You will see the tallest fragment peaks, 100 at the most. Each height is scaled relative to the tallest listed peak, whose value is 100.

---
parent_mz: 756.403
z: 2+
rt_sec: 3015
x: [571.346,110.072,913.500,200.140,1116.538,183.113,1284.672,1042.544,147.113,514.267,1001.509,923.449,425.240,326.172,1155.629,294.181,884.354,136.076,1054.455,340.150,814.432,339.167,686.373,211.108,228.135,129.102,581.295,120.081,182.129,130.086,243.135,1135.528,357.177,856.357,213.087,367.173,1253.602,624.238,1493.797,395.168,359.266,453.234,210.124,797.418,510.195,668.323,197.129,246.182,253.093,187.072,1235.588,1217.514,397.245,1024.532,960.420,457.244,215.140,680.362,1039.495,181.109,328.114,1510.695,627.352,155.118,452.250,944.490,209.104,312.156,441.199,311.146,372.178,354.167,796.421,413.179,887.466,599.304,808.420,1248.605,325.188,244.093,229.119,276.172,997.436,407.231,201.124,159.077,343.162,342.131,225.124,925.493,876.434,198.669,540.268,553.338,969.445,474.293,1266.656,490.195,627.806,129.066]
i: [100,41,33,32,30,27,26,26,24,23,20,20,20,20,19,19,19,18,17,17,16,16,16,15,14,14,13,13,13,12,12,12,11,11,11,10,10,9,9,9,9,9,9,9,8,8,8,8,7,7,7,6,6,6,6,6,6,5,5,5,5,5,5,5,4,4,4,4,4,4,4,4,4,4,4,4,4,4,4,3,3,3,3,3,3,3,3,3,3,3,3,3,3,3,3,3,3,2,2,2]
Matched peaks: y1 at 147.113 | y2 at 246.182 | y3 at 359.266 | y4 at 474.293 | y5 at 571.346 | y6 at 686.373 | y7 at 814.432 | y8 at 913.500 | y9 at 1042.544 | y10 at 1155.629 | y11 at 1284.672 | b2 at 228.135 | b3 at 357.177 | b5 at 599.304 | y1-H2O at 129.102 | y1-NH3 at 130.086 | y5-H2O at 553.338 | y7-H2O at 796.421 | y9-H2O at 1024.532 | y11-H2O at 1266.656 | b2-H2O at 210.124 | b2-NH3 at 211.108 | b3-H2O at 339.167 | b3-NH3 at 340.150 | b4-H2O at 452.250 | b4-NH3 at 453.234 | b5-H2O at 581.295 | b6-H2O at 680.362 | b7-H2O at 808.420 | b8-H2O at 923.449 | b10-H2O at 1135.528 | b11-H2O at 1248.605 | a2 at 200.140 | int VE-CO at 201.124 | int DP at 213.087 | int EL-CO at 215.140 | int EL-H2O at 225.124 | int VE at 229.119 | int EL at 243.135 | int QD at 244.093 | int PDL at 326.172 | int DPD at 328.114 | int VQD at 343.162 | int ELE-H2O at 354.167 | int ELE at 372.178 | int PDLV at 425.240 | int DPDL at 441.199
Matches:
  QVELEVQDPDLVK, probability 99%
Formula: C66H110N16O24 | Theoretical neutral mass: 1510.7879 Da | Matched intensity: 57% | Bond coverage: 11 of 12 | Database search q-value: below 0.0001 | Source protein: Peptide chain release factor 1 (prfA, A0A0B7H235) | Position in protein: 15-27
Further peaks fit a co-eluting peptide: DAAHDGGPYIGYFK (2+), giving b2 at 187.072 | y2 at 294.181 | b4 at 395.168 | y3 at 457.244 | b5 at 510.195 | y4 at 514.267 | b7 at 624.238 | y5 at 627.352 | b9 at 884.354 | y7 at 887.466 | y8 at 944.490 | b10 at 997.436 | y9 at 1001.509 | b11 at 1054.455 | y10 at 1116.538 | y11 at 1253.602

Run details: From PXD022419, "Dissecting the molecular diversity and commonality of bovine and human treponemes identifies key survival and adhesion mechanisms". Recorded for this sample: organism: Treponema phagedenis; material: cell pellet. Proteolysis: trypsin. For these measurements the instrument was Q Exactive.